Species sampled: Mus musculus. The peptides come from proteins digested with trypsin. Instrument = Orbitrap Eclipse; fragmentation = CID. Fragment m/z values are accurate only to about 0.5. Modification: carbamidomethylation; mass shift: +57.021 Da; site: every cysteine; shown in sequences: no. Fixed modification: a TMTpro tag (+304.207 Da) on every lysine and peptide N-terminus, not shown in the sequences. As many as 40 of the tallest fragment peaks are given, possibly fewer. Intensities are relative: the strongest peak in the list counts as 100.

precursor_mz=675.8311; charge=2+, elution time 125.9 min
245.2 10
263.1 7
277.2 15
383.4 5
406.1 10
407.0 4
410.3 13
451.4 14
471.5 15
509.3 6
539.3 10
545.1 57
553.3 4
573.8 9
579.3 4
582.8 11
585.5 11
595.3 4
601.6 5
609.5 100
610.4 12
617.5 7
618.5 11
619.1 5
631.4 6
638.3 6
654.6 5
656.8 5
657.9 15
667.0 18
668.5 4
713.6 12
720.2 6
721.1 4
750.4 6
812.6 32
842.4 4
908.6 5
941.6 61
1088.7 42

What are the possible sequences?
  GFGFVEFED - 99%

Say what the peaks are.
263.1 -> y(2), 410.3 -> y(3), 539.3 -> y(4), 638.3 -> y(5), 842.4 -> y(7), 509.3 -> b(2), 713.6 -> b(4), 812.6 -> b(5), 941.6 -> b(6), 1088.7 -> b(7), 245.2 -> y(2)-H2O, 667.0 -> parent-H2O^2

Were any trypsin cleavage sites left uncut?
Missed sites: 0.

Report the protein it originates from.
Serine/arginine-rich splicing factor 5 (Srsf5, O35326), residues 38 to 46.

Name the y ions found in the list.
y2, y3, y4, y5 and y7.

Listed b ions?
b2, b4, b5, b6 and b7.